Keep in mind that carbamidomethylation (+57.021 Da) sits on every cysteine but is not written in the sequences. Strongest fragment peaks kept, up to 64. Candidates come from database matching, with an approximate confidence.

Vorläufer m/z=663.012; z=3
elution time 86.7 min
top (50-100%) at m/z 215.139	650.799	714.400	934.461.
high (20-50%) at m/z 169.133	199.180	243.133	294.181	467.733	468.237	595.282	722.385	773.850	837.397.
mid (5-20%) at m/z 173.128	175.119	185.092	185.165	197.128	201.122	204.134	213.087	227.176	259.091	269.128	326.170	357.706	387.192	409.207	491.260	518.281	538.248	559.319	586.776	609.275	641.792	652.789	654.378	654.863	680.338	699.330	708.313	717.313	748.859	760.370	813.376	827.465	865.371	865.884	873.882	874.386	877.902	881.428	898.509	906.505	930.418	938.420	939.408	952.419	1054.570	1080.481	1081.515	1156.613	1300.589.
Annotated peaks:
y1 +R 175.119
y5 559.319
y6 +Y 722.385
y7 +D 837.397
y8 +P 934.461
y8 2+ 467.733
y9 +F 1081.515
b2 +LI 227.176
b9 906.505
b10-H2O 2+ 518.281
a2 199.180
Leading candidate: LINKPGPDAFPDYGDVLR
Probability correct: 0.90
Other candidates: none found
Modified residues: none; Molecular formula: C91H139N23O27; Calculated monoisotopic mass: 1986.0211 Da; Backbone bonds with an ion: 7 of 17; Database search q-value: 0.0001; Precursor neutral mass: 1986.014 Da

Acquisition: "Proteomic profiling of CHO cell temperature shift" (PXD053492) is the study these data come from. Organism of origin: Cricetulus griseus. Sample details: strain: CHO-K1 (monoclonal antibody producing); material: cells; medium: SFM-II; treatment: temperature shift to 31 °C. The peptides result from digestion with trypsin. The measurements used Orbitrap Eclipse as the mass spectrometer and HCD for fragmentation.